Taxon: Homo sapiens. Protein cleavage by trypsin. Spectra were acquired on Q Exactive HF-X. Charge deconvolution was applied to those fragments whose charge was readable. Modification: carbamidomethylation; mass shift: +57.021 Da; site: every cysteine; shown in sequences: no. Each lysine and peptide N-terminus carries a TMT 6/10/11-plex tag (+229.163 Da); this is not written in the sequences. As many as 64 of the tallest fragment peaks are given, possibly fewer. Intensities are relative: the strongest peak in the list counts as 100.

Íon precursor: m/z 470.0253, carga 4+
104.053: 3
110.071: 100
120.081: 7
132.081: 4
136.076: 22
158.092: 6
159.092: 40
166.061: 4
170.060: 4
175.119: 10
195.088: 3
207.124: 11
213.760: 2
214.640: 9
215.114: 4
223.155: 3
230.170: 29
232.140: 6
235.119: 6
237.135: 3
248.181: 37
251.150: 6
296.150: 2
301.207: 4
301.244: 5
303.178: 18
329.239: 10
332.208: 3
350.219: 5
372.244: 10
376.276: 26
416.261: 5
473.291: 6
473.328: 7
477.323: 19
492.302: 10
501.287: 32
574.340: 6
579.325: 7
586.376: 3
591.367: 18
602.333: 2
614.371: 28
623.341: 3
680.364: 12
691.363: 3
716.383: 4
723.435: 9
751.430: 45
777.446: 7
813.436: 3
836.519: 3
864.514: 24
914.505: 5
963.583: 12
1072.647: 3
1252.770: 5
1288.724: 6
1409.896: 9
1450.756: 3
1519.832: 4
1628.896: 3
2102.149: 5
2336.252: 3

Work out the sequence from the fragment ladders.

The precursor, m/z 470.0253 with charge state 4+, has neutral mass 1876.072 Da.

Here is the y series, read from the C-terminus and starting from water plus a proton (19.018):
y1 376.276: +357.258 = K(+229.16)
y2 477.323: +101.047 = T
y3 591.367: +114.044 = N
y4 777.446: +186.079 = W
y5 914.505: +137.059 = H
What remains between the final y ion and the whole peptide (MH+)? 962.57 = a stretch of undetermined residues

b ions: N-terminus first, starting mass one proton (1.007):
b1 301.207: +300.200 = A with the terminal +229.16
b2 372.244: +71.037 = A
b3 501.287: +129.043 = E
b4 614.371: +113.084 = L/I
b5 751.430: +137.059 = H
b6 864.514: +113.084 = L/I
b7 963.583: +99.069 = V

Spectrum assigned to AAELHLVHWNTK (calc. 1876.072 Da). Telling L from I takes more than these masses.

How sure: 99%
Assignments: 376.276 = y1, 477.323 = y2, 591.367 = y3, 777.446 = y4, 914.505 = y5, 301.207 = b1, 372.244 = b2, 501.287 = b3, 614.371 = b4, 751.430 = b5, 864.514 = b6, 963.583 = b7, 574.340 = y3-NH3, 473.291 = a3, 586.376 = a4, 723.435 = a5, 836.519 = a6, 223.155 = int LH-CO, 237.135 = int VH, 251.150 = int LH, 350.219 = int HLV, 110.071 = immonium H, 159.092 = immonium W, 230.170 = whole tag